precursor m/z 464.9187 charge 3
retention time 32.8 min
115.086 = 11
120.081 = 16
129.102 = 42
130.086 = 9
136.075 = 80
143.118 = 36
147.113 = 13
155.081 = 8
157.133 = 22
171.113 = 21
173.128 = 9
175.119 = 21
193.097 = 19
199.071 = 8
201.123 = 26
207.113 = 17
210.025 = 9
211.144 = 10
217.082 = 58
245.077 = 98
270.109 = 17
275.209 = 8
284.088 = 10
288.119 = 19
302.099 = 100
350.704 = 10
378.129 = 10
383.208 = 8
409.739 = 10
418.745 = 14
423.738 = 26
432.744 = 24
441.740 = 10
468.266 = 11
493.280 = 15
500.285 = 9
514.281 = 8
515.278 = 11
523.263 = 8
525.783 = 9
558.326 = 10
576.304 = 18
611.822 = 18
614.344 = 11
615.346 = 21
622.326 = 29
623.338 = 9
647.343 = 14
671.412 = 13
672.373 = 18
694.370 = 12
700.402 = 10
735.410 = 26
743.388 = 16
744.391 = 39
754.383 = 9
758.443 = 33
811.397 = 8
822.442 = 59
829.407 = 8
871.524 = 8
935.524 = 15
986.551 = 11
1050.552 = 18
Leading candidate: VAATDLSLEAM[Oxidation]KK (0.99)
Modifications: oxidation on M11 | Calculated mass: 1391.7330 Da | Bonds covered: 11 of 12 | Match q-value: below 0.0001 | Protein: Inactive shikimate kinase like 1, chloroplastic (KIW84_012463, A0A9D5GWM5) | Residues: 64-76 | Stretches of unproven order: A10-M11
What each peak is:
822.442,y(7)
129.102,y(1)-H2O
143.118,a(2)
758.443,y(7)-CH4SO
622.326,y(5)
735.410,y(6)
171.113,b(2)
615.346,y(12)-CH4SO^2
288.119,internal-ATD
576.304,y(10)^2
1050.552,y(9)
611.822,y(11)^2
270.109,internal-ATD-H2O
493.280,y(4)
935.524,y(8)
647.343,y(12)^2
671.412,y(6)-CH4SO
147.113,y(1)
986.551,y(9)-CH4SO
468.266,y(8)^2
558.326,y(5)-CH4SO
130.086,y(1)-NH3
525.783,y(9)^2
871.524,y(8)-CH4SO
275.209,y(2)

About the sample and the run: Material from Lathyrus oleraceus was analysed. Conditions of this sample: material: chloroplast membrane fraction; extract: sucrose gradient membrane fraction, in-gel tryptic digest. Peptides were generated by digestion with trypsin. What were the spectra measured on? Orbitrap Eclipse.